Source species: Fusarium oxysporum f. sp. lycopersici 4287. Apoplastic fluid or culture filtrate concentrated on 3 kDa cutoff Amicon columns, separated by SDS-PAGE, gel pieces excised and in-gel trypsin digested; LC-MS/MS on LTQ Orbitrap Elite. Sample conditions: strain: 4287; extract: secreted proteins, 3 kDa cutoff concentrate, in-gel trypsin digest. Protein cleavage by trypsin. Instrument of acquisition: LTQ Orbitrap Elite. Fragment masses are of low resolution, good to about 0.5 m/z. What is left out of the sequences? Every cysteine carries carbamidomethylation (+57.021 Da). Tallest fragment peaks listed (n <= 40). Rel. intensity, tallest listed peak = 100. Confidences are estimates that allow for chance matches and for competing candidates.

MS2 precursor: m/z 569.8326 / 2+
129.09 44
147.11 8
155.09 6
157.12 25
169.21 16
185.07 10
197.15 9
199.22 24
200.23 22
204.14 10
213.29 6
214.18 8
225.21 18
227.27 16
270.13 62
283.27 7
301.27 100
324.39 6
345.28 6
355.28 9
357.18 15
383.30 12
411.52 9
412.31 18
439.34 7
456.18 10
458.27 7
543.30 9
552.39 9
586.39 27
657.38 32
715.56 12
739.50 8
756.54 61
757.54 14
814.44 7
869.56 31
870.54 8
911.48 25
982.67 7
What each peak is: {"147.11": "y1", "204.14": "y2", "301.27": "y3", "543.30": "y5", "657.38": "y6", "756.54": "y7", "869.56": "y8", "982.67": "y9", "157.12": "b2", "270.13": "b3", "383.30": "b4", "283.27": "y3-H2O", "412.31": "y4-NH3", "739.50": "y7-NH3", "129.09": "a2", "355.28": "a4", "757.54": "y7 isotope", "870.54": "y8 isotope"}
Matches:
  GVLLVNNQPGK	99%
Modified residues: none; Chemical formula: C50H87N15O15; Calculated monoisotopic mass: 1137.6506 Da; Explained intensity: 63%; Cleavages seen: 8 of 10; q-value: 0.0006; Observed mass: 1137.651 Da; Order taken from the database: G1-V2, N7-Q8